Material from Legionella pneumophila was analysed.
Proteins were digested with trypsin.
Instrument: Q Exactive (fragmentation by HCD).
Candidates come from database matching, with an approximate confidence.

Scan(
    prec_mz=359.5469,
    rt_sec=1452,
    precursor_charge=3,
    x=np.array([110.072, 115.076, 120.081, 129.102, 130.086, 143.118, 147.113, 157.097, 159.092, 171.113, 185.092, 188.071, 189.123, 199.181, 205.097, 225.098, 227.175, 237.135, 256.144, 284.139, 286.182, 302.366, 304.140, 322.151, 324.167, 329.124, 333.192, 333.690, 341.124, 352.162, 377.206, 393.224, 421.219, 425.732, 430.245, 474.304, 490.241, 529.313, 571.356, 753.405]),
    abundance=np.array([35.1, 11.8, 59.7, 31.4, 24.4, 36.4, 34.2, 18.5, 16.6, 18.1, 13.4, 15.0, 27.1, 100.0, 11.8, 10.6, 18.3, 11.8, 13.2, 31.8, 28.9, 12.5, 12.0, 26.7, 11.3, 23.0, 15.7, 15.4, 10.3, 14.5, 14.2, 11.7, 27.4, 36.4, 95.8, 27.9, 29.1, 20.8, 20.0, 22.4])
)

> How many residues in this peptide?
9 amino acid residues.

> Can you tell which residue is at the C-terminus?
K, lysine.

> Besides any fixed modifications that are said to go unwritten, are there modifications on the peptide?
The answer is no.

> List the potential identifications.
ILPSHVPWK
Assignment confidence: 99%

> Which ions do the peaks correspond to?
110.072 Imm-H | 129.102 y1-H2O | 130.086 y1-NH3 | 147.113 y1 | 157.097 internal PS-CO | 159.092 Imm-W | 185.092 internal PS | 199.181 a2 | 225.098 internal SH | 227.175 b2 | 237.135 internal HV | 256.144 internal PW-CO | 284.139 internal PW | 304.140 internal PSH-H2O | 322.151 internal PSH | 324.167 internal SHV | 333.192 y2 | 333.690 y5^2 | 377.206 y6^2 | 421.219 internal PSHV | 425.732 y7^2 | 430.245 y3 | 529.313 y4 | 753.405 y6

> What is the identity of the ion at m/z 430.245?
m/z 430.245 is assigned as y3, that is, the last 3 residues (PWK), charge 1+.

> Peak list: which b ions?
b2.